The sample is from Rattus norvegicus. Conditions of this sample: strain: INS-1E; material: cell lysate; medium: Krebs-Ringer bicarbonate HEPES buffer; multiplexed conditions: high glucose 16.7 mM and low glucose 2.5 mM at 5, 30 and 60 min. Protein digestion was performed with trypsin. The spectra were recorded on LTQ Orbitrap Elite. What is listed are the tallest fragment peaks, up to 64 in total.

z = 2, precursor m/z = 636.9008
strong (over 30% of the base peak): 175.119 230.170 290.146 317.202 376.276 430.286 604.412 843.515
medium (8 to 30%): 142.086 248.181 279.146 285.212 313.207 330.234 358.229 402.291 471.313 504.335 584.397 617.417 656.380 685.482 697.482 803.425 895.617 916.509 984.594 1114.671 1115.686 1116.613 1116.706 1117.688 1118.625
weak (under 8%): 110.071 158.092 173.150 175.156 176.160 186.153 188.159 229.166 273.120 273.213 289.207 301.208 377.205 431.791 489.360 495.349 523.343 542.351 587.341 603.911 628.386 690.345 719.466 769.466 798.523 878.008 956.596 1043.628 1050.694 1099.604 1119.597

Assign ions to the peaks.
376.276 -> y1 +K(tmt), 504.335 -> y2 +Q, 617.417 -> y3 +I, 843.515 -> y5 +PE, 956.596 -> y6 +L, 317.202 -> b1 +(tmt)-S, 430.286 -> b2 +L, 656.380 -> b4 +PE, 769.466 -> b5 +I, 289.207 -> a1, 402.291 -> a2, 628.386 -> precursor-NH3²⁺, 230.170 -> whole tag

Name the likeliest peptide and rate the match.
(tmt)-SLPEIQK(tmt) (0.95)

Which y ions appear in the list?
y1, y2, y3, y5 and y6.

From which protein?
Spermatogenesis-associated serine-rich protein 1 (Spats1, Q811V6), residues 95 to 101; the same sequence is also encoded elsewhere (other genes: 1).

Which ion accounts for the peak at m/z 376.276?
The ion at m/z 376.276 is y1, corresponding to the last residue (K), charge 1+.